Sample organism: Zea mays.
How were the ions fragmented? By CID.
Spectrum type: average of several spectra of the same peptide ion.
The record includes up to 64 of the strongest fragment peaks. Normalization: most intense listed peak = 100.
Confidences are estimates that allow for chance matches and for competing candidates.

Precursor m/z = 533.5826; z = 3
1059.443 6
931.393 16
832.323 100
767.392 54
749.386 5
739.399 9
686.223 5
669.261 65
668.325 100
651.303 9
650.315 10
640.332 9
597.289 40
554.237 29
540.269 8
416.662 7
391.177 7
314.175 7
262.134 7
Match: KGQPEGAVYDYEDK
ID confidence: 0.99
Modified residues: none | Chemical formula: C70H103N17O26 | Theoretical neutral mass: 1597.7260 Da | Intensity explained: 99% | Order not shown by the fragments: K1-Q3, P4-E5, D13-K14
Identified fragments: y2 = 262.134; b3 = 314.175; y3 = 391.177; y6^2+ = 416.662; b5 = 540.269; y4 = 554.237; b6 = 597.289; a7 = 640.332; b7-18 = 650.315; b7-17 = 651.303; b7 = 668.325; y5 = 669.261; a8 = 739.399; b8-18 = 749.386; b8 = 767.392; y6 = 832.323; y7 = 931.393; y9 = 1059.443